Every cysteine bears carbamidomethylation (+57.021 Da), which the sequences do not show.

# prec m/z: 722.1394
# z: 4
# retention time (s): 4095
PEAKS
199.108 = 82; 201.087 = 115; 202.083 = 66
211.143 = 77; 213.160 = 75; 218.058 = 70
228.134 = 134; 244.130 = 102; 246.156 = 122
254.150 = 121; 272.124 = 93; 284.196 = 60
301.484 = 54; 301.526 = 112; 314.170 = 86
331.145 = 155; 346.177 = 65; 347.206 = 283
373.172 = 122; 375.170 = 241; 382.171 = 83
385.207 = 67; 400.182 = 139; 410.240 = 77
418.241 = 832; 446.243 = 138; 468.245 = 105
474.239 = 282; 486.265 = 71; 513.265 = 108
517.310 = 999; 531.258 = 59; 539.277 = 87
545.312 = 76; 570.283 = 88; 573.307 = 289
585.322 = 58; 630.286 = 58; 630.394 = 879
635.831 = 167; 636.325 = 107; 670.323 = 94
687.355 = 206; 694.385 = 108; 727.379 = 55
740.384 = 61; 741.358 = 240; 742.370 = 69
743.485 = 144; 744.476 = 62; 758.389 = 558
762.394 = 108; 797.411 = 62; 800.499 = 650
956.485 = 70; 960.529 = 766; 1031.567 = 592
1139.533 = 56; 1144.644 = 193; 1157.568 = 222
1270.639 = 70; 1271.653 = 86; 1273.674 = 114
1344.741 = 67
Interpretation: AGVM(+15.99)VVNAPTSNIVTAAELACGLLVATAR
Certainty: 0.99
Molecular formula: C123H213N35O40S2
Theoretical neutral mass: 2884.5150 Da
Explained intensity: 85%
Bond coverage: 20 of 28
Protein: D-3-phosphoglycerate dehydrogenase (serA, A0ABY6IC59)
Protein's organism: Streptomyces peucetius
Neutral mass: 2884.528 Da
Residues the ladder does not order: A1-V3, P9-T10, S11-N12, V14-A16, A17-E18, A28-R29
Marked peaks: y2+ = 246.156 | y3+ = 347.206 | y4+ = 418.241 | y5+ = 517.310 | y6+ = 630.394 | y7+ = 743.485 | y8+ = 800.499 | y9+ = 960.529 | y10+ = 1031.567 | y11+ = 1144.644 | y13+ = 1344.741 | b3+ = 228.134 | b4+ = 375.170 | b5+ = 474.239 | b6+ = 573.307 | b7+ = 687.355 | b8+ = 758.389 | b10+ = 956.485 | b12+ = 1157.568 | b13+ = 1270.639 | b5-CH4SO+ = 410.240 | b7-NH3+ = 670.323 | b8-CH4SO+ = 694.385 | b8-H2O+ = 740.384 | b8-NH3+ = 741.358 | a5+ = 446.243 | a6+ = 545.312 | int(PT) = 199.108 | int(AE) = 201.087 | int(SN) = 202.083 | int(IV) = 213.160 | int(CG) = 218.058 | int(TAA) = 244.130 | int(AAE) = 272.124 | int(GLL) = 284.196 | int(AEL) = 314.170 | int(CGL) = 331.145 | int(VM(+15.99)V) = 346.177 | int(TAAE) = 373.172 | int(AAEL) = 385.207 | int(PTSN) = 400.182 | int(PTSNI) = 513.265 | b13+ isotope = 1271.653

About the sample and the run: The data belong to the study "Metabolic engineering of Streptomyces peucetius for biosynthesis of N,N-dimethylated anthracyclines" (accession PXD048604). Organism: Streptomyces peucetius subsp. caesius. Digestion of the proteins employed trypsin. Instrument = Q Exactive HF; fragmentation = HCD.